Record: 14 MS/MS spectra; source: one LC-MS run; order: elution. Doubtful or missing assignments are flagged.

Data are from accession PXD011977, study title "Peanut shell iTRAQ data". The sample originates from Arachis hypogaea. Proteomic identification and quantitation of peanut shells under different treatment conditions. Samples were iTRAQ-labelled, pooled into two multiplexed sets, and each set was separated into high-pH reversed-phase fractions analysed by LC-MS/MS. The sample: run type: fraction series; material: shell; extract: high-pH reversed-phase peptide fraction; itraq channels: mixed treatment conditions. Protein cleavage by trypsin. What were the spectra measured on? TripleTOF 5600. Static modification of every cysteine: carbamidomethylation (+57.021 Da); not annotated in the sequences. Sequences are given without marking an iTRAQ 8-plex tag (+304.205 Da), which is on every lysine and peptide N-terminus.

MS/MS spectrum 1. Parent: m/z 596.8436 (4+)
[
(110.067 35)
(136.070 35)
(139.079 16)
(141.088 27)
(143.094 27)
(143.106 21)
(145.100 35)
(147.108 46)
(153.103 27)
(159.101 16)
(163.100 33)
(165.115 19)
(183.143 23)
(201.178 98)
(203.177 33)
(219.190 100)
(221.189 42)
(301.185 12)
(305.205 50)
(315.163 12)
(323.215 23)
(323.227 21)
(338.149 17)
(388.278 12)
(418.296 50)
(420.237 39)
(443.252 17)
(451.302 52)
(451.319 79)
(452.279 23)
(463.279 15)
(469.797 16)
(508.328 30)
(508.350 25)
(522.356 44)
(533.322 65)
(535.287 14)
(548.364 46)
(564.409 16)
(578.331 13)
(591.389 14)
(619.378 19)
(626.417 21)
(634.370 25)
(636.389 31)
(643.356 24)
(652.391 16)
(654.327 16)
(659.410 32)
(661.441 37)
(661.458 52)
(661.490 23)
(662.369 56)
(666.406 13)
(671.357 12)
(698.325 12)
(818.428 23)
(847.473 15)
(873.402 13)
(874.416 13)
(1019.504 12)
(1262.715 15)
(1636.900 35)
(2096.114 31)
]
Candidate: IDENDQNSAKPLK (prob. 0.99)
Organism: Arachis hypogaea
Fragment matches:
| m/z | ion |
|---|---|
| 451.32 | y1 |
| 533.32 | b2 |
| 662.37 | b3 |
| 661.46 | y3 |
| 418.30 | b1 |
| 634.37 | a3 |
| 626.42 | y6(2+) |
| 564.41 | y2 |
| 874.42 | b5-NH3 |
| 1019.50 | b6 |

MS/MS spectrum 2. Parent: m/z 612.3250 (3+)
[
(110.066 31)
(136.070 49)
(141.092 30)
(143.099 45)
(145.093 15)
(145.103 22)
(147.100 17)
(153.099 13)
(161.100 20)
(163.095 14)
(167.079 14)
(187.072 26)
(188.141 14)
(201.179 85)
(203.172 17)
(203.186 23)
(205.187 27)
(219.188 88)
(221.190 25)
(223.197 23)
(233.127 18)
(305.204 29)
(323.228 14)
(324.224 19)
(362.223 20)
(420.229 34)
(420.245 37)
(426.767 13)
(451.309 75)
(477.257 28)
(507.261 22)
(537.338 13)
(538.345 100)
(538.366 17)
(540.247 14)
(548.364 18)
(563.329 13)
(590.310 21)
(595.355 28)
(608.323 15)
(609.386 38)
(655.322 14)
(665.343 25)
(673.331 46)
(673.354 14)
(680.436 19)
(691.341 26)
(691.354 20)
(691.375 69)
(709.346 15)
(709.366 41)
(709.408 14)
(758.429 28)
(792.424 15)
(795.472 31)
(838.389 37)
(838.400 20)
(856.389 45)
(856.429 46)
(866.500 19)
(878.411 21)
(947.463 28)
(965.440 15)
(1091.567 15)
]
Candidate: DSTTM(+15.99)IADAASK (prob. 0.99)
Fragment matches:
| m/z | ion |
|---|---|
| 538.35 | y2 |
| 451.31 | y1 |
| 856.39 | b5 |
| 709.37 | b4 |
| 609.39 | y3 |
| 420.25 | b1 |
| 838.39 | b5-H2O |
| 590.31 | b3-H2O |
| 691.35 | b4-H2O |
| 680.44 | y4 |
| 866.50 | y6 |
| 608.32 | b3 |

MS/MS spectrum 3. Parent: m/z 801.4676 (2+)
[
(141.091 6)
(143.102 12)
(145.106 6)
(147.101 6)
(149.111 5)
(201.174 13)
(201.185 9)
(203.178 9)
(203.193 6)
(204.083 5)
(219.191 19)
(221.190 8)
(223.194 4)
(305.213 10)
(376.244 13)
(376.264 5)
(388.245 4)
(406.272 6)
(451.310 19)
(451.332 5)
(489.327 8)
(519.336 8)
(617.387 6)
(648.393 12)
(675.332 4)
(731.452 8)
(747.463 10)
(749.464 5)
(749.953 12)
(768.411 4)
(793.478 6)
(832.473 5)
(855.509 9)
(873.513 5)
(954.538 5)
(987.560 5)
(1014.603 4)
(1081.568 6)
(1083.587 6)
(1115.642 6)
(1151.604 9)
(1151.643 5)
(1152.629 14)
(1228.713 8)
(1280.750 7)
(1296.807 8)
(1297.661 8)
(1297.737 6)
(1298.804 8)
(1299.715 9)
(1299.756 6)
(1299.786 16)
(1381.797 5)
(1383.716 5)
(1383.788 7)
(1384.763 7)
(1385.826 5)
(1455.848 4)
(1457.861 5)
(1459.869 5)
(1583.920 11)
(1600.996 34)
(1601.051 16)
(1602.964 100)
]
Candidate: TLEVSTTDK (prob. 0.80) or TIESDSTIK (prob. 0.05)
Fragment matches, taking the likeliest candidate:
| m/z | ion |
|---|---|
| 451.31 | y1 |
| 648.39 | b3 |
| 305.21 | whole tag |
| 747.46 | b4 |
| 1151.60 | b8 |
| 519.34 | b2 |
| 1083.59 | y7 |
| 954.54 | y6 |

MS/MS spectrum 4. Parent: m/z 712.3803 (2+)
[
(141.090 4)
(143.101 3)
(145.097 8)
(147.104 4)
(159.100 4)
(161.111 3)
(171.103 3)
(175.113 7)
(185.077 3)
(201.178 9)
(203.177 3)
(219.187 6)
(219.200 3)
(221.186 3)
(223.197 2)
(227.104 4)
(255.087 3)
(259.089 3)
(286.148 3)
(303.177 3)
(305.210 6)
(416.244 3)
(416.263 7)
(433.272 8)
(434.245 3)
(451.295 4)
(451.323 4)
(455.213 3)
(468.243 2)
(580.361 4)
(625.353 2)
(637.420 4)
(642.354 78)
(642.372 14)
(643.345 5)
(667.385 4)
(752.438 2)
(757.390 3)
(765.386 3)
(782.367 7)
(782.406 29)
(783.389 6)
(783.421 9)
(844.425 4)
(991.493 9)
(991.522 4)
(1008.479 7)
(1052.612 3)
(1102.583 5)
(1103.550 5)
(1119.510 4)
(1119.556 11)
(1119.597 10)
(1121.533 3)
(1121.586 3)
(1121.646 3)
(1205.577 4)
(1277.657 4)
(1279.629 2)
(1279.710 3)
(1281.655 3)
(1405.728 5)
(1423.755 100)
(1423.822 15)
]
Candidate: QFSDPELQR (prob. 0.99)
Organism: Arachis hypogaea
Fragment matches:
| m/z | ion |
|---|---|
| 1423.76 | precursor |
| 642.35 | y5 |
| 782.41 | b4 |
| 991.49 | y8 |
| 433.27 | b1 |
| 1008.48 | b6 |
| 416.26 | y3 |
| 1103.55 | b7-H2O |
| 844.43 | y7 |
| 1121.59 | b7 |
| 286.15 | y2-NH3 |
| 303.18 | y2 |
| 455.21 | internal-DPEL |
| 757.39 | y6 |
| 765.39 | b4-NH3 |

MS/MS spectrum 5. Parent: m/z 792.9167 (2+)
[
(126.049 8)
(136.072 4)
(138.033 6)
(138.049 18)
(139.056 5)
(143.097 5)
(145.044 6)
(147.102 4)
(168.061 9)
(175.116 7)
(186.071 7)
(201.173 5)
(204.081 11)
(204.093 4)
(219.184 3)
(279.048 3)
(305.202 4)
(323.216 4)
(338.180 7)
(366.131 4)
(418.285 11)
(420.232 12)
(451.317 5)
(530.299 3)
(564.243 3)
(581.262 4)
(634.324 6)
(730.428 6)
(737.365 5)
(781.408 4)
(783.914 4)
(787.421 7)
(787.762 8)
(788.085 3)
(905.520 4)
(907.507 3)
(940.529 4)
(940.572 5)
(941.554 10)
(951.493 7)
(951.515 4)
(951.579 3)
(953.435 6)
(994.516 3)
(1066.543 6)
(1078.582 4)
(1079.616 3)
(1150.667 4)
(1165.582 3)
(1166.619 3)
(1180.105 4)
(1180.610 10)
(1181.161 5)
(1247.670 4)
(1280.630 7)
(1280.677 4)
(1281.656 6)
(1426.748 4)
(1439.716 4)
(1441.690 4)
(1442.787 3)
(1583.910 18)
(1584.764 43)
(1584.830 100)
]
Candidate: DVDTLGVNYER (prob. 0.90)
Fragment matches:
| m/z | ion |
|---|---|
| 420.23 | b1 |
| 951.49 | y8 |
| 175.12 | y1 |
| 634.32 | b3 |
| 1281.66 | b9 |
| 737.37 | y6 |
| 581.26 | y4 |
| 783.91 | precursor-H2O(2+) |
| 136.07 | immonium Y |
| 1165.58 | y10 |
| 564.24 | y4-NH3 |

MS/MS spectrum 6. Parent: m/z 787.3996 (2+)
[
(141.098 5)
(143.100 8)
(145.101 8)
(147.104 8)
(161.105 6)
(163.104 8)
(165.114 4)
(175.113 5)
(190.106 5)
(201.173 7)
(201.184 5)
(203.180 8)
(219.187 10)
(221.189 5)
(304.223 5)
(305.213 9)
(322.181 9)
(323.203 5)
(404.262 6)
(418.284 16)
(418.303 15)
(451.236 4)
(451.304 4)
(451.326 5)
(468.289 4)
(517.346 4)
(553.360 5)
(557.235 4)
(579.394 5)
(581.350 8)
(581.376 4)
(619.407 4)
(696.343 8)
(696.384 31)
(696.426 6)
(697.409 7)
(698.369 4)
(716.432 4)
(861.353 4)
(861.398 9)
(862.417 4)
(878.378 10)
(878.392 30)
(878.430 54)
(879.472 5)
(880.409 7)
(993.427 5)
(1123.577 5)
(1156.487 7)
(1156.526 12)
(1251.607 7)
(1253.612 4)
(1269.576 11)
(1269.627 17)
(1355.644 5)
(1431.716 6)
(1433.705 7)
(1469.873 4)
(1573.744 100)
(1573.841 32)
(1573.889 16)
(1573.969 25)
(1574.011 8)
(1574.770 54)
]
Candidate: LYDPSNEEFR (prob. 0.99)
Fragment matches:
| m/z | ion |
|---|---|
| 696.38 | b3 |
| 878.39 | y7 |
| 418.30 | b1 |
| 322.18 | y2 |
| 305.21 | whole tag |
| 581.35 | b2 |
| 1156.49 | y9 |
| 993.43 | y8 |
| 1123.58 | b7 |
| 553.36 | a2 |
| 451.24 | y3 |

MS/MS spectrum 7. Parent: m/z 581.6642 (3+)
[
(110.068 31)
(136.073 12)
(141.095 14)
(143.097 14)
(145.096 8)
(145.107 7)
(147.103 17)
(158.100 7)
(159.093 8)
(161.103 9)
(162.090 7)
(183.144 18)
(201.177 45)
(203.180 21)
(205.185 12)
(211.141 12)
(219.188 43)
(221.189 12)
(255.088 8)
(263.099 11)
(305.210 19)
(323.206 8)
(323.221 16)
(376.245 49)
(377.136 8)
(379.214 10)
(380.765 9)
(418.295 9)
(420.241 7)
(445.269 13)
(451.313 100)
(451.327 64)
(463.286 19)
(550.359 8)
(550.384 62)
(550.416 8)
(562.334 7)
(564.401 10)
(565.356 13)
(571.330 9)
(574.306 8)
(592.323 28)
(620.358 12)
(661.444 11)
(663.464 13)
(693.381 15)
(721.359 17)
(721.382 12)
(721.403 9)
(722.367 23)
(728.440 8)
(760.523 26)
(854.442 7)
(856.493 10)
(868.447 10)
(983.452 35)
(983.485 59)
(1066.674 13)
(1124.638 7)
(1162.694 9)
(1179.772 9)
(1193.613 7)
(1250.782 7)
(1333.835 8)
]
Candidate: ASEEFDPLVK (prob. 0.99)
Fragment matches:
| m/z | ion |
|---|---|
| 451.31 | y1 |
| 550.38 | y2 |
| 376.25 | b1 |
| 983.45 | b6 |
| 592.32 | b3 |
| 760.52 | y4 |
| 305.21 | whole tag |
| 463.29 | b2 |
| 721.36 | b4 |
| 445.27 | b2-H2O |
| 663.46 | y3 |
| 868.45 | b5 |
| 380.77 | y4(2+) |
| 574.31 | b3-H2O |
| 1193.61 | b8 |

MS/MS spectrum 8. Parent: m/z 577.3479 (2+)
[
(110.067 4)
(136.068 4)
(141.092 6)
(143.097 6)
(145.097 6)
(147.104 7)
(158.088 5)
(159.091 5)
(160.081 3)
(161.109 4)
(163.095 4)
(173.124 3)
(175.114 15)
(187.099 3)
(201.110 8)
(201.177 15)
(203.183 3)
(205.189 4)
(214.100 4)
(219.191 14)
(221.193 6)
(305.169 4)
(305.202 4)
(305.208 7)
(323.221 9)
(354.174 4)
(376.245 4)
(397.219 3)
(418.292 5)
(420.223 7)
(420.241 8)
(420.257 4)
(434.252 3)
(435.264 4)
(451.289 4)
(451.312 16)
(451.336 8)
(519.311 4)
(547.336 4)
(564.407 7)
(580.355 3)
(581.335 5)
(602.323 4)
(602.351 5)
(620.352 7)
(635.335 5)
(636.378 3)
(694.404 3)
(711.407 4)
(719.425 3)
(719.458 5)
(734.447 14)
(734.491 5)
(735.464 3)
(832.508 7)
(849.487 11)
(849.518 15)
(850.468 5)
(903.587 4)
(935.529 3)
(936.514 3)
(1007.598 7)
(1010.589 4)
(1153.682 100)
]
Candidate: DVTVIFR (prob. 0.90)
Fragment matches:
| m/z | ion |
|---|---|
| 1153.68 | precursor |
| 734.45 | y6 |
| 420.24 | b1 |
| 832.51 | b5 |
| 620.35 | b3 |
| 602.35 | b3-H2O |
| 435.26 | y3 |
| 519.31 | b2 |
| 719.43 | b4 |

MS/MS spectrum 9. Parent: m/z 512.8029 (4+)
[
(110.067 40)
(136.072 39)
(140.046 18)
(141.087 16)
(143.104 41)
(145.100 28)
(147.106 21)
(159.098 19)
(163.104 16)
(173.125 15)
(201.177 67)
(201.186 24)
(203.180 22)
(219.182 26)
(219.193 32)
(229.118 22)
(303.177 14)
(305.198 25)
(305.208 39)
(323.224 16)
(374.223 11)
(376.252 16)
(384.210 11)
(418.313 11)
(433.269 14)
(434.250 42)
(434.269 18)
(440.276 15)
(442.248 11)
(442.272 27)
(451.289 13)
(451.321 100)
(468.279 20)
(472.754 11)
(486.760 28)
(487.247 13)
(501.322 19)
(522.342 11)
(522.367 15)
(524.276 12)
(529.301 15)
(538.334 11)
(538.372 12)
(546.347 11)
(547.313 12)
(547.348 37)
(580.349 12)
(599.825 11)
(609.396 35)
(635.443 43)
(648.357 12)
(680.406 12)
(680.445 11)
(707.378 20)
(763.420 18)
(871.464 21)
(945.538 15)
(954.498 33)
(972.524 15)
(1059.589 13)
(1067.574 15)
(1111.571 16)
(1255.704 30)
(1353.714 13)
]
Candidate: HIDSNTLLGIAASK (prob. 0.90)
Fragment matches:
| m/z | ion |
|---|---|
| 451.32 | y1 |
| 609.40 | y3 |
| 954.50 | b6-H2O |
| 1255.70 | b9 |
| 486.76 | b6(2+) |
| 442.27 | b1 |
| 305.20 | y3(2+) |
| 871.46 | b5 |
| 972.52 | b6 |
| 1067.57 | b7-H2O |
| 374.22 | y12(4+) |

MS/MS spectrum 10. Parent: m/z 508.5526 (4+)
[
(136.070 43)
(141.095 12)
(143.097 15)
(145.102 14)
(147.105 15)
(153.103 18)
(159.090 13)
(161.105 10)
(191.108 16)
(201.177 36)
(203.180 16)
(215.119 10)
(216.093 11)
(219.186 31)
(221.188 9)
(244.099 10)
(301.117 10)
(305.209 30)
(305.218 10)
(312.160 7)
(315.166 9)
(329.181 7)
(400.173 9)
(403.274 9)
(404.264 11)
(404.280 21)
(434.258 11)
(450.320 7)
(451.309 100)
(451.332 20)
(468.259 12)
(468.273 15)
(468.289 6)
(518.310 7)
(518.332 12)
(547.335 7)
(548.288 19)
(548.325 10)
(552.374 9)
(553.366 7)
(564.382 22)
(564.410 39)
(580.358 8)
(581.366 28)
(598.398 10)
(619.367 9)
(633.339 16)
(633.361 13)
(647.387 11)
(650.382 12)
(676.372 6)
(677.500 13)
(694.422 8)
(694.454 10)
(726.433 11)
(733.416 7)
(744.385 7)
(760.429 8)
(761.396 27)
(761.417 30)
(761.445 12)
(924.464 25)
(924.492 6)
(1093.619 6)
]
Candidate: YLLVGNEVISSTK (prob. 0.90)
Fragment matches:
| m/z | ion |
|---|---|
| 581.37 | b2 |
| 468.27 | b1 |
| 726.43 | y4 |
| 694.45 | b3 |
| 552.37 | y2 |
| 553.37 | a2 |
| 1093.62 | b7 |

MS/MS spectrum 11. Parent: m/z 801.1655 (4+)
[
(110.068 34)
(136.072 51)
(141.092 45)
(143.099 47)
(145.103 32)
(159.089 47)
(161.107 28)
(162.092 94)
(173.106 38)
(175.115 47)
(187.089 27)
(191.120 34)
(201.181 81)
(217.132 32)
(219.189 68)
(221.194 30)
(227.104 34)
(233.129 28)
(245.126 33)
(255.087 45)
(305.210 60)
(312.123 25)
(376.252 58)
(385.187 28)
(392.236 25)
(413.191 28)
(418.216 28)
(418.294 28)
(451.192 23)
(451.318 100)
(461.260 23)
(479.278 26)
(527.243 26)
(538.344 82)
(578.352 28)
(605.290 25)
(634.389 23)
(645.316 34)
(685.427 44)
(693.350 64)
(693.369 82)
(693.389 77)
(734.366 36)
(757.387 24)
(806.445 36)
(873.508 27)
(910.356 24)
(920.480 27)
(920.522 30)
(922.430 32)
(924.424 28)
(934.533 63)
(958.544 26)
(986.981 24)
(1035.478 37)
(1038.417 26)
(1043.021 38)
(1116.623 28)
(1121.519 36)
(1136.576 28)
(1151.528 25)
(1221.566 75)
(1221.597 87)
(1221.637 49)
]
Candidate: SSVDIQPEWNMHDQIPFSTFSK (prob. 0.99)
Organism: Arachis hypogaea
Fragment matches:
| m/z | ion |
|---|---|
| 451.32 | y1 |
| 538.34 | y2 |
| 693.37 | b4 |
| 934.53 | b6 |
| 159.09 | immonium W |
| 685.43 | y3 |
| 1043.02 | b15(2+) |
| 806.45 | b5 |
| 922.43 | b13(2+) |
| 578.35 | b3 |
| 873.51 | y5 |
| 479.28 | b2 |
| 461.26 | b2-H2O |

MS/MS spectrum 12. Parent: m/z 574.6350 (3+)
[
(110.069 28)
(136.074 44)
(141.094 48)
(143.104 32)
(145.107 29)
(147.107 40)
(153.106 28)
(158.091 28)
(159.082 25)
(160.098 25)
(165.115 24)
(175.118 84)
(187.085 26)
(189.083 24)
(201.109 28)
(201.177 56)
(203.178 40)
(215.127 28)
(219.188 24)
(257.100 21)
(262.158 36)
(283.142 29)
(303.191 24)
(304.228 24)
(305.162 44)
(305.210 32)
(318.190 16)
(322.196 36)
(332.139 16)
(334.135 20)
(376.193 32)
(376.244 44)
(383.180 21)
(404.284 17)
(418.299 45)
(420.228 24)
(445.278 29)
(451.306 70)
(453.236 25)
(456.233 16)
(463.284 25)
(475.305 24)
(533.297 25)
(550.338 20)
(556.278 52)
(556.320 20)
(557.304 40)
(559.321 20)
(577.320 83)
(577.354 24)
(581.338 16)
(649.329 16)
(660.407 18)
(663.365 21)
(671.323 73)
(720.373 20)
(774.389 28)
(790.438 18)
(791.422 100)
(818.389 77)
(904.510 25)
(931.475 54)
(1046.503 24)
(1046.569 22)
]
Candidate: ASNVDLFDAYFR (prob. 0.99)
Organism: Arachis hypogaea
Fragment matches:
| m/z | ion |
|---|---|
| 791.42 | b5 |
| 175.12 | y1 |
| 577.32 | b3 |
| 818.39 | y6 |
| 671.32 | y5 |
| 931.48 | y7 |
| 556.28 | y4 |
| 136.07 | immonium Y |
| 305.16 | y2-NH3 |
| 376.24 | b1 |
| 445.28 | b2-H2O |
| 158.09 | y1-NH3 |
| 774.39 | b5-NH3 |
| 463.28 | b2 |
| 904.51 | b6 |
| 1046.50 | y8 |
| 559.32 | b3-H2O |

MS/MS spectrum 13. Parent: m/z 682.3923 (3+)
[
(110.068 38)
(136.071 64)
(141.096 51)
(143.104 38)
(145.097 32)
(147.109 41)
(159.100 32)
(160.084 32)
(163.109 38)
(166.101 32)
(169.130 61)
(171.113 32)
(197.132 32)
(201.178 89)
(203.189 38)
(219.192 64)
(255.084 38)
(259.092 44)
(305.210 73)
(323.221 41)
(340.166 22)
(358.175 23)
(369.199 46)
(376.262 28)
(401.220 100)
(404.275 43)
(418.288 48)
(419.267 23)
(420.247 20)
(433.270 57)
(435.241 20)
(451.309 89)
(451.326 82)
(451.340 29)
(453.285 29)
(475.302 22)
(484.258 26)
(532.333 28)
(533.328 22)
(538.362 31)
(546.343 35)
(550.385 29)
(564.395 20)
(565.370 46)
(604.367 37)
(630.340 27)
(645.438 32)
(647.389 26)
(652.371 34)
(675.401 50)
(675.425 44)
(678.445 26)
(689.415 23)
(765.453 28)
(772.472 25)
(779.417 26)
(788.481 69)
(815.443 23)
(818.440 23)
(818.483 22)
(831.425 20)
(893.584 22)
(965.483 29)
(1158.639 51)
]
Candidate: AGIEIVPVFISVDPER (prob. 0.60)
Fragment matches:
| m/z | ion |
|---|---|
| 401.22 | y3 |
| 305.21 | whole tag |
| 788.48 | b5 |
| 433.27 | b2 |
| 675.40 | b4 |

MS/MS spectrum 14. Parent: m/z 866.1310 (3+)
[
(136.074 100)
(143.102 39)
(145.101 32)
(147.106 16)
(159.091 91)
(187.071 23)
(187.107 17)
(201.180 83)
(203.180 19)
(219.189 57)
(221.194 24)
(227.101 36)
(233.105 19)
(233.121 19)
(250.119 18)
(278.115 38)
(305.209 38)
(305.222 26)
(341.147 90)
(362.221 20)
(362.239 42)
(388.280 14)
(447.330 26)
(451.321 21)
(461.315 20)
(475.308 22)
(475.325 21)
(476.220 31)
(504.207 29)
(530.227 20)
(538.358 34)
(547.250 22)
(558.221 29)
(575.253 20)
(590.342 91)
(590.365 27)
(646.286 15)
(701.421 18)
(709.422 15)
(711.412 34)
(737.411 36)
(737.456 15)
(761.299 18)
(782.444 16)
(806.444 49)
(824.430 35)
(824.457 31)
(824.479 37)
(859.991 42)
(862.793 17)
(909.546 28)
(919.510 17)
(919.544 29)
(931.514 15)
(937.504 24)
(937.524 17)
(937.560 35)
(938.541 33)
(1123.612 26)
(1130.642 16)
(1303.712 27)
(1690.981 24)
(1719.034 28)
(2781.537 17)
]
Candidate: GIDFSLWYKPENYAADV (prob. 0.99)
Fragment matches:
| m/z | ion |
|---|---|
| 136.07 | immonium Y |
| 590.34 | b3 |
| 159.09 | immonium W |
| 341.15 | internal-PEN |
| 806.44 | b5-H2O |
| 362.24 | b1 |
| 859.99 | b9(2+) |
| 737.41 | b4 |
| 824.46 | b5 |
| 504.21 | internal-PENY |
| 447.33 | a2 |
| 1123.61 | b7 |
| 475.33 | b2 |
| 937.52 | b6 |
| 919.51 | b6-H2O |
| 709.42 | a4 |
| 646.29 | internal-PENYAA |